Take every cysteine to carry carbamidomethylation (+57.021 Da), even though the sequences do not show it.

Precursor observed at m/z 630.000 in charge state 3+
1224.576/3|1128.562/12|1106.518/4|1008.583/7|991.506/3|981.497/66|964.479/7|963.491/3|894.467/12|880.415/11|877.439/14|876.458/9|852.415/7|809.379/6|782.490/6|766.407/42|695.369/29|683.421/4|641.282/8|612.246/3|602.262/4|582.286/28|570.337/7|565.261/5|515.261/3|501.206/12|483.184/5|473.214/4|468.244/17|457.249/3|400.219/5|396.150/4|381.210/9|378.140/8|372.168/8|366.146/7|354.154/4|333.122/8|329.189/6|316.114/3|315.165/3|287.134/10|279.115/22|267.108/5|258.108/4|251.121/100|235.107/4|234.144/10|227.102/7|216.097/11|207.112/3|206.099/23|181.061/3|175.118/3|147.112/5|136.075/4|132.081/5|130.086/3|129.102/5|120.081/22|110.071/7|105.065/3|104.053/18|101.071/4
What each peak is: 101.071: imm(Q); 175.118: y1; 329.189: y3; 457.249: y4; 570.337: y5; 641.282: b5; 683.421: y6; 782.490: y7; 809.379: b7; 852.415: a8; 880.415: b8; 1008.583: y9; 1106.518: b10
Plausible peptides:
1) REPEEPAAPEVLLQPGR (90%)
PTMs: none; Calculated mass: 1886.9850 Da; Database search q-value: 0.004; Precursor neutral mass: 1886.978 Da; Order not shown by the fragments: R1-E5, P6-A7, P9-E10, P15-G16

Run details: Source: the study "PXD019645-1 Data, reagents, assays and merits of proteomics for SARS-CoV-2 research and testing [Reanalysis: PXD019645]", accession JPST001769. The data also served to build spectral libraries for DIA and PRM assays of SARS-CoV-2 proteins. Protein cleavage by trypsin. Instrument used: Orbitrap Fusion Lumos.